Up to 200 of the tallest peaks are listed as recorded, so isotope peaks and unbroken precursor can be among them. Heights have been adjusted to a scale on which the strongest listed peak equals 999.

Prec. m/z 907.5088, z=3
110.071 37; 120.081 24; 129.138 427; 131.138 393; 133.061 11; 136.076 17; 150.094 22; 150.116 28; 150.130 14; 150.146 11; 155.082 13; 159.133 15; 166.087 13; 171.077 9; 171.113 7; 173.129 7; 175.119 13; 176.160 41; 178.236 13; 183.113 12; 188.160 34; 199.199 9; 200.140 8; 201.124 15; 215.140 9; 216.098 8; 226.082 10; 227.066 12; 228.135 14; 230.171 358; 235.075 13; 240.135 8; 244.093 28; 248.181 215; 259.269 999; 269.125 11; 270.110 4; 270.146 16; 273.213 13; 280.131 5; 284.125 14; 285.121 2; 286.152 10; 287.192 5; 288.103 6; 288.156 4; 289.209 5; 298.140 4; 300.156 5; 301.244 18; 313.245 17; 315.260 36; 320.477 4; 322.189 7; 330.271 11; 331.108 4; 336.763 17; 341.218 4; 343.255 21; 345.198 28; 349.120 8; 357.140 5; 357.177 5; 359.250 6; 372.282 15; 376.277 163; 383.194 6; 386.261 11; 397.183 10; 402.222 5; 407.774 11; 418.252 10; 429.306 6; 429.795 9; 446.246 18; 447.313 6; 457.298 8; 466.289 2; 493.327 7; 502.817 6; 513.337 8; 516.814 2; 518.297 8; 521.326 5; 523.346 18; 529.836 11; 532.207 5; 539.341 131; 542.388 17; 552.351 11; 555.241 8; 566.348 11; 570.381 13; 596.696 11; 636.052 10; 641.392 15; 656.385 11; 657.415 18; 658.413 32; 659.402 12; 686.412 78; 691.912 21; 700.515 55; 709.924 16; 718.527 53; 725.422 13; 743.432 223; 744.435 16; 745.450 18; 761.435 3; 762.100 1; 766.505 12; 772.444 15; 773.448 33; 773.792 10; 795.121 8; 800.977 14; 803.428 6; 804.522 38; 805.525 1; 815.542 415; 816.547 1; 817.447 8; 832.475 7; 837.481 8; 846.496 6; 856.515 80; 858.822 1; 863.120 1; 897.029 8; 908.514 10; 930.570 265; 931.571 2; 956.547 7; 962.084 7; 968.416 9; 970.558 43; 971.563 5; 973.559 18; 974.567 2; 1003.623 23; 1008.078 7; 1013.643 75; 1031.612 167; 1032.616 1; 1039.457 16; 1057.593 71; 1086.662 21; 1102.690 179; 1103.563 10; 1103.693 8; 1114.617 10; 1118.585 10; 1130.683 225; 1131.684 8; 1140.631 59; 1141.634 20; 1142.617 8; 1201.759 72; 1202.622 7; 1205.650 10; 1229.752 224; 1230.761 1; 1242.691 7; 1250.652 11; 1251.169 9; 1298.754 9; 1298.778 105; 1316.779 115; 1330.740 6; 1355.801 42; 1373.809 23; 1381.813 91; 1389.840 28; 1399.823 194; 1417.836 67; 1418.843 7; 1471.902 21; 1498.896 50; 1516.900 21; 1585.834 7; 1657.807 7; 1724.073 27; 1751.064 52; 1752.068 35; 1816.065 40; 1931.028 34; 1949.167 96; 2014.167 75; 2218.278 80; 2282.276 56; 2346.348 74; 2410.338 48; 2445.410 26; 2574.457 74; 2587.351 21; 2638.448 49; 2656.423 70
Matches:
1. (+229.16)-LK(+229.16)DDTVVSTVM(+15.99)SNLGFYK(+229.16) | firm, 99%
Monoisotopic mass: 2719.5075 Da | Precursor mass error: -1.1 ppm | Share of listed intensity explained: 55% | Backbone bonds with an ion: 17 of 17 | Protein: Phosphoglucosamine mutase (glmM, O34824) | Residues the ladder does not order: none
Fragment matches: 120.08: immonium F; 129.14: reporter ion; 131.14: reporter ion; 136.08: immonium Y; 171.11: int(LG); 173.13: int(TV-28); 183.11: int(TV-18); 200.14: int(NL-28); 201.12: int(TV); 228.14: int(NL); 230.17: intact tag; 235.08: int(M(+15.99)S); 270.15: int(VST-18); 288.16: int(VST); 315.26: a1; 331.11: int(M(+15.99)SN-18); 343.26: b1; 349.12: int(M(+15.99)SN); 359.25: y1-17; 376.28: y1; 521.33: y2-18; 539.34: y2; 686.41: y3; 700.52: b2; 725.42: y4-18; 743.43: y4; 744.44: y4 M+1; 815.54: b3; 816.55: b3 M+1; 832.48: b11^2+; 856.52: y5; 930.57: b4; 931.57: b4 M+1; 970.56: y6; 971.56: y6 M+1; 1003.62: a5; 1031.61: b5; 1032.62: b5 M+1; 1057.59: y7; 1102.69: a6; 1103.69: a6 M+1; 1130.68: b6; 1131.68: b6 M+1; 1140.63: y8-64; 1141.63: y8-64 M+1; 1201.76: a7; 1229.75: b7; 1230.76: b7 M+1; 1298.78: b8-18; 1316.78: b8; 1389.84: a9; 1399.82: b9-18; 1417.84: b9; 1418.84: b9 M+1; 1498.90: b10-18; 1516.90: b10

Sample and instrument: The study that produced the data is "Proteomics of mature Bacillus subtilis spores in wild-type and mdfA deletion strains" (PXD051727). The sample was obtained from Bacillus subtilis PY79. Sample details: strain: PY79; material: mature spores; extract: high pH reversed-phase peptide fraction; fraction: 7. Digestion: trypsin. These spectra were measured on Orbitrap Fusion.